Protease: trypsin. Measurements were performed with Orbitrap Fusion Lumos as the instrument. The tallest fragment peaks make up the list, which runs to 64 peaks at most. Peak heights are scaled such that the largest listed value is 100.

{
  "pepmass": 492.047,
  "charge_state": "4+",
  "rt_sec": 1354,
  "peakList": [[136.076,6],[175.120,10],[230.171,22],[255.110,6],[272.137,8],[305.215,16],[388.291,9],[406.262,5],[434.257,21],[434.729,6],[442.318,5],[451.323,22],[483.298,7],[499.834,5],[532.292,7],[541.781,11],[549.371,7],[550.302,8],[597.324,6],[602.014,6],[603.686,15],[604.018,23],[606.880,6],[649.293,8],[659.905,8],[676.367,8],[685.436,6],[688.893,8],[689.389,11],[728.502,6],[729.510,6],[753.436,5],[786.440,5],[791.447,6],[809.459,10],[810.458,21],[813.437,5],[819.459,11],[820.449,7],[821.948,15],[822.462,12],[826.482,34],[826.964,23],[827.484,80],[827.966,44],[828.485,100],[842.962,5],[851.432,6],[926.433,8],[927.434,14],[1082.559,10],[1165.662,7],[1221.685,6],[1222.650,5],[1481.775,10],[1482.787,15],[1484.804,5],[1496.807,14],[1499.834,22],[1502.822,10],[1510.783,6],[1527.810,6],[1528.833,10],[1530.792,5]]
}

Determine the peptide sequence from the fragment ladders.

With a charge of 4+, the precursor at m/z 492.047 amounts to 1964.159 Da as a neutral molecule.

b series, read from the N-terminus, starting from a proton (1.007):
b1 434.257: +433.250 = E with the terminal +304.21
b2 597.324: +163.067 = Y
b3 753.436: +156.112 = R
b ion 1082.559: +329.123 = an unread stretch
The whole peptide (MH+ - H2O) lies 864.60 above the last b ion, matching a gap consistent with K(+304.21) + K(+304.21)

Combined: (+304.21)-EYR[gap 329.123][gap 864.60]. These steps give only the mass of each gap.

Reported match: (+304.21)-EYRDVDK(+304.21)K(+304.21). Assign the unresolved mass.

- DVD: calculated 329.122, observed 329.123
- K(+304.21)K(+304.21): calculated 864.604, observed 864.60
The whole peptide comes to 1964.151 Da, against 1964.159 measured.

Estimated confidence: secure, 99%
Interpreted peaks: {"136.076": "imm(Y)", "305.215": "tag ion", "406.262": "a1", "434.257": "b1", "434.729": "b4(2+)", "442.318": "y2(2+)", "451.323": "y1", "499.834": "y3(2+)", "541.781": "b6(2+)", "549.371": "y4(2+)", "597.324": "b2", "606.880": "y5(2+)", "753.436": "b3", "851.432": "b4-NH3", "1082.559": "b6"}